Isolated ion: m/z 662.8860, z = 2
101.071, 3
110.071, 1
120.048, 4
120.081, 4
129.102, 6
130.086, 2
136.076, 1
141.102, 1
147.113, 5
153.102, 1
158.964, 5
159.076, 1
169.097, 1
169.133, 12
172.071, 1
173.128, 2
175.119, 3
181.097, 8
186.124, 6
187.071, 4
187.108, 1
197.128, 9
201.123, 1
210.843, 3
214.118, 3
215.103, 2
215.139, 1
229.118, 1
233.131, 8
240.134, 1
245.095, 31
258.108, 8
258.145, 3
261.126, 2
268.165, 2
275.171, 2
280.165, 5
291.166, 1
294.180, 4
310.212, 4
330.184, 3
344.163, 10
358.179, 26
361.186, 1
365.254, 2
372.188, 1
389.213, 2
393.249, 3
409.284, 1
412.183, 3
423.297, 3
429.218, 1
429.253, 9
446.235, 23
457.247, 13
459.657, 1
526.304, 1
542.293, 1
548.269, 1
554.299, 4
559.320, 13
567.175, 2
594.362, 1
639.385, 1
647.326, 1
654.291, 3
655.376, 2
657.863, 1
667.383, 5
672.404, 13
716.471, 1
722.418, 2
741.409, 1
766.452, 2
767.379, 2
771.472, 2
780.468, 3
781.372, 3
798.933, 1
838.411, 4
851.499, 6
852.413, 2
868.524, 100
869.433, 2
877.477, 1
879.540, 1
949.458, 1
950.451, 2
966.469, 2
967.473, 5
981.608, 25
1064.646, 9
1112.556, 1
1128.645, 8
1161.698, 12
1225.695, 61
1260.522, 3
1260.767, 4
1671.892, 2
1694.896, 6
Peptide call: VPM[Oxidation]LPVLIGNQK (confidence 99%)
Calculated mass: 1323.7584 Da
Error: -0.8 ppm
Intensity explained: 76%
Cleavages seen: 11 of 11
Observed mass: 1323.757 Da
Assigned peaks: 101.071: imm(Q) | 129.102: y1-H2O | 130.086: y1-NH3 | 147.113: y1 | 169.133: a2 | 172.071: internal-GN | 197.128: b2 | 233.131: internal-M[Oxidation]L-CO | 245.095: internal-PM[Oxidation] | 258.145: y2-NH3 | 261.126: internal-M[Oxidation]L | 275.171: y2 | 280.165: b3-CH4SO | 310.212: internal-LPV | 344.163: b3 | 358.179: internal-PM[Oxidation]L | 372.188: y3-NH3 | 389.213: y3 | 393.249: b4-CH4SO | 423.297: internal-LPVL | 429.253: a4 | 446.235: y4 | 457.247: b4 | 526.304: a5 | 542.293: y5-NH3 | 554.299: b5 | 559.320: y5 | 594.362: internal-PVLIGN | 655.376: y6-NH3 | 667.383: internal-PM[Oxidation]LPVL | 672.404: y6 | 766.452: b7 | 771.472: y7 | 851.499: y8-NH3 | 868.524: y8 | 879.540: b8 | 981.608: y9 | 1064.646: y10-CH4SO | 1128.645: y10 | 1161.698: y11-CH4SO | 1225.695: y11

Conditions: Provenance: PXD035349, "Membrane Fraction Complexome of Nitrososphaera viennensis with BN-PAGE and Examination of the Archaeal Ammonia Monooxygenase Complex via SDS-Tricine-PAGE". Sample: Nitrososphaera viennensis EN76. The study characterises the membrane protein complexes of the ammonia-oxidizing archaeon Nitrososphaera viennensis to determine the subunit composition of the ammonia monooxygenase (AMO) complex. Membrane proteins from bioreactor-grown cells were separated by blue native PAGE, and gel bands were analysed by proteomics. The main AMO band was further resolved by SDS-Tricine-PAGE, and an AmoC band was digested with trypsin, chymotrypsin or GluC to distinguish AmoC homologs. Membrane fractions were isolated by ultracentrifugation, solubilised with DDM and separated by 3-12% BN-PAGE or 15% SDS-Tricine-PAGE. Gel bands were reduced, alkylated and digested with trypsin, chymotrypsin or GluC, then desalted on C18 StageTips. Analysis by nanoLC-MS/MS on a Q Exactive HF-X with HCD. The sample: strain: EN76; material: membrane fraction; medium: freshwater medium with ammonium chloride and pyruvate; setting: continuous bioreactor culture; extract: n-dodecyl-beta-D-maltoside solubilised membrane proteins, gel bands. Digestion was done with trypsin. Fragment peaks have been charge-reduced to 1+ wherever their charge could be determined.